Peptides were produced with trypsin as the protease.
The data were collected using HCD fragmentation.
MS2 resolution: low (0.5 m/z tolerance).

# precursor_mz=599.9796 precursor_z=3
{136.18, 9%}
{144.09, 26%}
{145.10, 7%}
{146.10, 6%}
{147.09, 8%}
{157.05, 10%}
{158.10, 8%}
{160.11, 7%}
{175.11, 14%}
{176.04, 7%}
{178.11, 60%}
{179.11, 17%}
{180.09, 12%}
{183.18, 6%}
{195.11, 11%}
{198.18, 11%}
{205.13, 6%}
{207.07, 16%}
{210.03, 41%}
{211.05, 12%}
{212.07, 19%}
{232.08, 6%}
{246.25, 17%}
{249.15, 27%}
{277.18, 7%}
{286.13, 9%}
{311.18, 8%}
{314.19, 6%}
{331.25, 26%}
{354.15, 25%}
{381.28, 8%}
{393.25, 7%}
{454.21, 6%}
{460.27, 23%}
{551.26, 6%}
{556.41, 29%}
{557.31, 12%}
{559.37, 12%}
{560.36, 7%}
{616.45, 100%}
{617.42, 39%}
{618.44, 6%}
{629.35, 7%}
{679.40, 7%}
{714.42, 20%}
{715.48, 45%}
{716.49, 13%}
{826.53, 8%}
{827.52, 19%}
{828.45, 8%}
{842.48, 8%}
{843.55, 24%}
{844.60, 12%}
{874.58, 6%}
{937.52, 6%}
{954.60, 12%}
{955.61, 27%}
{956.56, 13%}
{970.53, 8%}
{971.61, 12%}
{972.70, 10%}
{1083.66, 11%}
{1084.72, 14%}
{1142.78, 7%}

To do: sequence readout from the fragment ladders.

With a charge of 3+, the precursor at m/z 599.9796 amounts to 1796.917 Da as a neutral molecule.

y ions, from the C-terminus, starting at water plus a proton (19.018):
y1 175.11: +156.09 = R
y2 232.08: +56.97 = G
y3 331.25: +99.17 = V
y4 460.27: +129.02 = E
y5 559.37: +99.10 = V
y6 616.45: +57.08 = G
y7 715.48: +99.03 = V
y8 843.55: +128.07 = K/Q
y9 971.61: +128.06 = K/Q
y10 1084.72: +113.11 = L/I
From: last y ion; to: whole peptide (MH+); difference: 713.20 = a stretch that the mass alone does not identify

b ladder as read from the N-terminus, with a proton (1.007) as the base:
b2 277.18: +276.17 = a gap (could be E + F, or E + M(+15.99), or L/I + Y, in either order)
b(n) 714.42: +437.24 = a stretch that the mass alone does not identify
b(n) 827.52: +113.10 = L/I
b(n) 955.61: +128.09 = K/Q
b(n) 1083.66: +128.05 = K/Q

Putting the steps together: <gap 276.17><gap 437.24>L(K/Q)(K/Q)VGVEVGR. This is not a full sequence. L = Leu or Ile.

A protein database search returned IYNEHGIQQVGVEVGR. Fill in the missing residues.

IY weighs 276.147, for the gap of 276.17.
NEHG weighs 437.166, for the gap of 437.24.
Total: 1796.917 Da calculated, 1796.917 Da from the precursor.

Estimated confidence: 99%
Explained peaks: 136.18 -> Y immonium; 175.11 -> y_1; 232.08 -> y_2; 249.15 -> a_2; 277.18 -> b_2; 314.19 -> y_3-NH3; 331.25 -> y_3; 460.27 -> y_4; 559.37 -> y_5; 616.45 -> y_6; 617.42 -> y_6 13C; 629.35 -> a_5; 714.42 -> b_6; 715.48 -> y_7; 716.49 -> y_7 13C; 826.53 -> y_8-NH3; 827.52 -> b_7; 828.45 -> b_7 13C; 843.55 -> y_8; 844.60 -> y_8 13C; 937.52 -> b_8-H2O; 954.60 -> y_9-NH3; 955.61 -> b_8; 956.56 -> b_8 13C; 971.61 -> y_9; 1083.66 -> b_9; 1084.72 -> y_10